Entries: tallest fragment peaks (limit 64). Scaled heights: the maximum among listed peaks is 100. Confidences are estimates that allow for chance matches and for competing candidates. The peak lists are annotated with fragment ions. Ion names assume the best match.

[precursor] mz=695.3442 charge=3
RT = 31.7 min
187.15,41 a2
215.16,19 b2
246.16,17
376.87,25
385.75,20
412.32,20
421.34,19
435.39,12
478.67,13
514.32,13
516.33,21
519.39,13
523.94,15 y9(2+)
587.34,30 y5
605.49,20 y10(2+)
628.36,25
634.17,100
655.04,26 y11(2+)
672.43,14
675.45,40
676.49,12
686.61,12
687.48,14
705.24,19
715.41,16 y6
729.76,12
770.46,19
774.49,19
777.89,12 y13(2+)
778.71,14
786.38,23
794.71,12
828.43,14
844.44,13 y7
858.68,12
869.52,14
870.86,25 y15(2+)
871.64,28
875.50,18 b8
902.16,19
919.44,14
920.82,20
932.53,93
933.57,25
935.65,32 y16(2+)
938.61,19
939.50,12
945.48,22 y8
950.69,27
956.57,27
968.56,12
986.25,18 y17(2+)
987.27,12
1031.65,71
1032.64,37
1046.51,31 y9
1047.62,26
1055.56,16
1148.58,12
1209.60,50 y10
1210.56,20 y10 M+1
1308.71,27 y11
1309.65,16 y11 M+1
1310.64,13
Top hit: ITEGEFVVYTTEKPEGER (99%)
Modified residues: none | Calculated monoisotopic mass: 2083.0110 Da | Error: -0.1 ppm | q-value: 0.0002 | Neutral mass: 2083.011 Da

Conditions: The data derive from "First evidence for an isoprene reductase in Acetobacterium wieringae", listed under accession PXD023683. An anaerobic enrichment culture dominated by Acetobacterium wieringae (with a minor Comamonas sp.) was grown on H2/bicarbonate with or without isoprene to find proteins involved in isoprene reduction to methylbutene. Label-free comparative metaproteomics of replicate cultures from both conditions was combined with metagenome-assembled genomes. The enzyme used for digestion was trypsin. Spectra from Orbitrap Fusion Lumos, fragmentation method HCD. Expect fragment mass errors of up to 0.5 m/z.